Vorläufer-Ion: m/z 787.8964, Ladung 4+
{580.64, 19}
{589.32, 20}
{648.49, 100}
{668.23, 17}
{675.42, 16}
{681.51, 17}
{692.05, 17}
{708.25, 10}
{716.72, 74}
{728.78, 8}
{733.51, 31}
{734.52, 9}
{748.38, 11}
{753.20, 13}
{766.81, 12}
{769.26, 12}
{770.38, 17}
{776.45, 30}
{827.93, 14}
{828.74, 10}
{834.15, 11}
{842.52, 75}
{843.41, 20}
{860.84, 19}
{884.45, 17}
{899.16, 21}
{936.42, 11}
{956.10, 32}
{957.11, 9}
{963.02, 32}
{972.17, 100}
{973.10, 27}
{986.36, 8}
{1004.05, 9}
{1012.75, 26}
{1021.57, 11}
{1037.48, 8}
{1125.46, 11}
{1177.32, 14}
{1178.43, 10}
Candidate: AAQAGVAVGDWVLNIDGENAGSLTHIEAQNK (90%)
Mods: none; Calculated monoisotopic mass: 3147.5585 Da; Precursor error: -0.6 ppm; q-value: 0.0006; Residues whose order the peaks leave open: A1-V8, G9-V12, D16-E18, N19-I26, E27-K31
Peak annotations: {"y(5)": 589.32, "y(13) 2+": 692.05, "y(16) 2+": 842.52, "y(17) 2+": 899.16, "y(18) 2+": 956.10, "y(19) 2+": 1012.75, "y(23) 3+": 827.93, "b(8)": 668.23, "b(12)": 1125.46, "b(15) 2+": 733.51}

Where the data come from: Proteins were digested with trypsin. The experiment used CID for fragmentation. Fragment masses are of low resolution, good to about 0.5 m/z.